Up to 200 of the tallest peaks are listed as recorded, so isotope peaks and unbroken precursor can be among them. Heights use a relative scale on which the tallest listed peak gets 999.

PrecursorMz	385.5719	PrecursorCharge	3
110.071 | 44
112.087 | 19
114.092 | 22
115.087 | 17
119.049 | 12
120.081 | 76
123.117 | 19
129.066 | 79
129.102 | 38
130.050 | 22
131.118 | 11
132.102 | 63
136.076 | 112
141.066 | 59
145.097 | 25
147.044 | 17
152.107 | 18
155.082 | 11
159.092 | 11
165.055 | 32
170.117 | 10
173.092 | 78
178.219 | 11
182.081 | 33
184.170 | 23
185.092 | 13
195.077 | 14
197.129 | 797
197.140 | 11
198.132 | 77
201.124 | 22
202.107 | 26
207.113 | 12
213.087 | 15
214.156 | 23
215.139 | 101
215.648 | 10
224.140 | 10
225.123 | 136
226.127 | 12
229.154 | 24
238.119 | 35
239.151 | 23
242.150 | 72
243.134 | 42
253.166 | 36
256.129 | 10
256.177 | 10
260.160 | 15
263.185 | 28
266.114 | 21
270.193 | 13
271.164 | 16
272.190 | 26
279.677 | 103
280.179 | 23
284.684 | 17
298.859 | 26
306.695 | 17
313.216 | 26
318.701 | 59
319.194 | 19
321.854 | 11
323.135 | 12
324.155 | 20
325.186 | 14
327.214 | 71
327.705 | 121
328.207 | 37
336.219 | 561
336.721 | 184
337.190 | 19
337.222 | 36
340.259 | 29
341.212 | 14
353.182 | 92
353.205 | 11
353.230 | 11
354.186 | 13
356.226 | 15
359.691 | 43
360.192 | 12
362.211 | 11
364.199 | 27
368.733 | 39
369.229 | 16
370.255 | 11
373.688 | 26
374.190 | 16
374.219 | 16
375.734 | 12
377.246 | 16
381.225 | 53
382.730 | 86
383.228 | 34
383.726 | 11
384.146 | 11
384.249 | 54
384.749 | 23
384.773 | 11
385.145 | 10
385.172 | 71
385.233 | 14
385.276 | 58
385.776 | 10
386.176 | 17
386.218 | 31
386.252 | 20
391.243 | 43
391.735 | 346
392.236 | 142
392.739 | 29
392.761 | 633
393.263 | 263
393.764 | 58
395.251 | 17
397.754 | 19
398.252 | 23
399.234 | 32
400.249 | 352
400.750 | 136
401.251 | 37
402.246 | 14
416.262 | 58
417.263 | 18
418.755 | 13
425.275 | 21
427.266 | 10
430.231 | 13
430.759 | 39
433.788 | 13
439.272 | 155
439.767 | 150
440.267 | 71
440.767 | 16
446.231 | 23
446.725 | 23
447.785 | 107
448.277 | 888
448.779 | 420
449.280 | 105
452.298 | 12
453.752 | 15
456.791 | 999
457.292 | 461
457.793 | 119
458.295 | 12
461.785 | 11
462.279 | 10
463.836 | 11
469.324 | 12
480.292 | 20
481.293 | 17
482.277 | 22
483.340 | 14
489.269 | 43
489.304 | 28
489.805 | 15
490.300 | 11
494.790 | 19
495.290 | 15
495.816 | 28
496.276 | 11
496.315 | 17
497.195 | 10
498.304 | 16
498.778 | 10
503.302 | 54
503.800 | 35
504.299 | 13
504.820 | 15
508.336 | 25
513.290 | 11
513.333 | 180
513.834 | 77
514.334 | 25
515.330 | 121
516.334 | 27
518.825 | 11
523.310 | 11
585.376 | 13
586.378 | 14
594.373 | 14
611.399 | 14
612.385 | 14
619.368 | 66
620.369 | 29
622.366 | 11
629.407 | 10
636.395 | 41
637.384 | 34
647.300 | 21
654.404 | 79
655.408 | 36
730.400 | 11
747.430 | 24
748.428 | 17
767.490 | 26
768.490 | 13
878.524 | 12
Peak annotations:
132.102: y1 +L
260.160: y2 +Q
416.262: y3 +R
515.330: y4 +V
336.219: y5^2+ +R
392.761: y6^2+ +L
456.791: y7^2+ +Q
513.333: y8^2+ +L
243.134: b2 +EL
448.277: b7^2+
114.092: y1-H2O
242.150: y2-H2O
398.252: y3-H2O
399.234: y3-NH3
498.304: y4-NH3
654.404: y5-NH3
327.705: y5-NH3^2+
767.490: y6-NH3
504.820: y8-NH3^2+
225.123: b2-H2O
353.182: b3-H2O
622.366: b5-H2O
878.524: b7-NH3
439.272: b7-H2O^2+
439.767: b7-NH3^2+
503.302: b8-H2O^2+
215.139: a2
256.177: RV internal
270.193: LR internal
112.087: immonium R-NH3
226.127: b2-H2O isotope
328.207: y5-NH3^2+ isotope
336.721: y5^2+ isotope
337.222: y5^2+ 2nd isotope
354.186: b3-H2O isotope
393.263: y6^2+ isotope
393.764: y6^2+ 2nd isotope
417.263: y3 isotope
440.267: b7-NH3^2+ isotope
440.767: b7-NH3^2+ 2nd isotope
448.779: b7^2+ isotope
449.280: b7^2+ 2nd isotope
457.292: y7^2+ isotope
457.793: y7^2+ 2nd isotope
458.295: y7^2+ 3rd isotope
503.800: b8-H2O^2+ isotope
504.299: b8-H2O^2+ 2nd isotope
513.834: y8^2+ isotope
514.334: y8^2+ 2nd isotope
516.334: y4 isotope
655.408: y5-NH3 isotope
768.490: y6-NH3 isotope
Proposed peptide: ELQLRVRQL, 0.99
Chemical formula: C50H91N17O14 | Theoretical neutral mass: 1153.6931 Da | Precursor mass error: +0.6 ppm | Explained intensity: 56% | Backbone bonds with an ion: 8 of 8 | Protein match: Transmembrane emp24 domain-containing protein 9 (TMED9, Q9BVK6) | Protein's organism: Homo sapiens | Measured neutral mass: 1153.694 Da

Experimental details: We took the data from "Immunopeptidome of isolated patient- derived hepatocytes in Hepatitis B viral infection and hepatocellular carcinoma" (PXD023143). Origin (species): Homo sapiens. Recorded for this sample: extract: HLA-I bound peptides (immunoprecipitation). The spectra come from peptides that were not subjected to protease digestion. Which instrument and fragmentation? Orbitrap Fusion Lumos and HCD.